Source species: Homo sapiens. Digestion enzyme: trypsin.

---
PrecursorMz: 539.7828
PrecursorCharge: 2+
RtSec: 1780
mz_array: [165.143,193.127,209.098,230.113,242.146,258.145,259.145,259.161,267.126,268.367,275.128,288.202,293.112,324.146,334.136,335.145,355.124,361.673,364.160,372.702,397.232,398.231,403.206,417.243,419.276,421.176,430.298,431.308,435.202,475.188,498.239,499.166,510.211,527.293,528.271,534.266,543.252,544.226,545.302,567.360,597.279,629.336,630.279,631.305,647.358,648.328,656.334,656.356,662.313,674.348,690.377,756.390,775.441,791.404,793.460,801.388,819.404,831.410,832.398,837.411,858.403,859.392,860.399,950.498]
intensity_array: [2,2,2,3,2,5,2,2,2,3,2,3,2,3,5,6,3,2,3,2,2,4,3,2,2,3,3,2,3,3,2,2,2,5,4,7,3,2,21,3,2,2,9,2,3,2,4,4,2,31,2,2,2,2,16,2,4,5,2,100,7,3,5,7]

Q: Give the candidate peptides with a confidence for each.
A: [+57.0215]-ALYEQEIR
Reliability: 85%
Other possibilities: n/a

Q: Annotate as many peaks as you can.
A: y2 288.202, y3 417.243, y4 545.302, y5 674.348, y6 837.411, y7 950.498, b2 242.146, b4 534.266, b5 662.313, y4-H2O 527.293, y4-NH3 528.271, y5-H2O 656.334, y6-H2O 819.404, int(YE) 293.112

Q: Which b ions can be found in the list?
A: b2, b4 and b5.

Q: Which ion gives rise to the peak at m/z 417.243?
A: mz=417.243; ion=y3; description=the last 3 residues (EIR), charge 1+